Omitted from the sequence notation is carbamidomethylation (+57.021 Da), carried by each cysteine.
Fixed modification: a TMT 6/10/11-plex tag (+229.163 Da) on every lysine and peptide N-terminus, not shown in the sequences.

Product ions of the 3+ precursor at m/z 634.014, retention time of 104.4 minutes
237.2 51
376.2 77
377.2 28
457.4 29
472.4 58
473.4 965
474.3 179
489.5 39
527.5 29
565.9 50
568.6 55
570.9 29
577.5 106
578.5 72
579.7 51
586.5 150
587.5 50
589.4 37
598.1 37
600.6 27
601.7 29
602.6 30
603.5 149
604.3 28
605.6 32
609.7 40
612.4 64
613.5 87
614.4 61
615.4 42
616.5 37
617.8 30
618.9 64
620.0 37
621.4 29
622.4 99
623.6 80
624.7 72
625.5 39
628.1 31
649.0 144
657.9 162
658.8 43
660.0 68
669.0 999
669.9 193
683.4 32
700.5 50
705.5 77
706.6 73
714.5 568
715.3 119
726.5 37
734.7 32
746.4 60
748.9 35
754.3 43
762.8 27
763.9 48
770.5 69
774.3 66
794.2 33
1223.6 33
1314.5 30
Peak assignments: 376.2 (y1+ +K); 473.4 (y2+ +P); 586.5 (y3+ +I); 746.4 (y4+ +C); 565.9 (y8++); 609.7 (y9++ +S); 457.4 (b2+ +IN); 683.4 (b4+ +PE); 770.5 (b5+ +S); 527.5 (b8++ +PAD); 577.5 (b9++ +T); 1314.5 (b10+ +C); 657.9 (b10++); 714.5 (b11++ +I); 649.0 (b10-H2O++); 377.2 (y1+ isotope); 474.3 (y2+ isotope); 587.5 (y3+ isotope)
Best match: INPESPADTCIPK
Confidence: 0.99
Mods: only the fixed ones | Elemental formula: C77[13C]8H140N18[15N]2O26S | Monoisotopic mass: 1899.0177 Da | Explained intensity: 44% | Bonds covered: 8 of 12 | Organism: Homo sapiens | Order not shown by the fragments: I1-N2, P3-E4, P6-D8

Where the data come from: Organism of origin: Homo sapiens. Digested with trypsin. Acquisition details: instrument Orbitrap Fusion, fragmentation CID. Low-resolution MS/MS; allow 0.5 m/z on fragment masses.